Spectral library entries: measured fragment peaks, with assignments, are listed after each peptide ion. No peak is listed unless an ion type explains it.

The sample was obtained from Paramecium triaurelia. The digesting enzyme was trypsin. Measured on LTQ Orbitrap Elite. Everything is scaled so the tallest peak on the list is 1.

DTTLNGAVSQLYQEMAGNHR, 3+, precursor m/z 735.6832
    (1532.735 0.07) [y13]
    (1433.660 0.27) [y12]
    (1416.633 0.04) [y12-NH3]
    (1346.626 0.11) [y11]
    (1329.610 0.03) [y11-NH3]
    (1218.572 0.26) [y10]
    (1201.546 0.03) [y10-NH3]
    (1105.484 0.54) [y9]
    (1088.465 0.05) [y9-NH3]
    (994.984 0.17) [y18 2+]
    (986.473 0.09) [y18-NH3 2+]
    (944.462 0.29) [y17 2+]
    (942.425 0.39) [y8]
    (935.950 0.12) [y17-NH3 2+]
    (925.401 0.06) [y8-NH3]
    (887.919 1.00) [y16 2+]
    (879.407 0.31) [y16-NH3 2+]
    (830.898 0.57) [y15 2+]
    (822.384 0.07) [y15-NH3 2+]
    (814.363 0.30) [y7]
    (802.387 0.15) [y14 2+]
    (766.868 0.32) [y13 2+]
    (717.335 0.42) [y12 2+]
    (708.821 0.06) [y12-NH3 2+]
    (685.320 0.23) [y6]
    (673.818 0.08) [y11 2+]
    (665.304 0.05) [y11-NH3 2+]
    (609.788 0.07) [y10 2+]
    (602.279 0.03) [b6]
    (554.281 0.21) [y5]
    (553.247 0.07) [y9 2+]
    (545.255 0.03) [b5]
    (483.244 0.21) [y4]
    (431.214 0.05) [b4]
    (426.225 0.04) [y3]
    (413.203 0.16) [b4-H2O]
    (342.176 0.09) [internal NGAV]
    (329.182 0.09) [internal TLN]
    (318.129 0.20) [b3]
    (315.166 0.05) [internal VSQ]
    (312.178 0.07) [y2]
    (300.119 0.81) [b3-H2O]
    (297.157 0.03) [internal VSQ-H2O]
    (243.109 0.18) [internal NGA]
    (217.082 0.14) [b2]
    (199.073 0.16) [b2-H2O]
    (189.087 0.18) [a2]
    (175.118 0.08) [y1]
    (172.072 0.03) [internal NG]
    (136.075 0.07) [imm. Y]
ID confidence: 0.99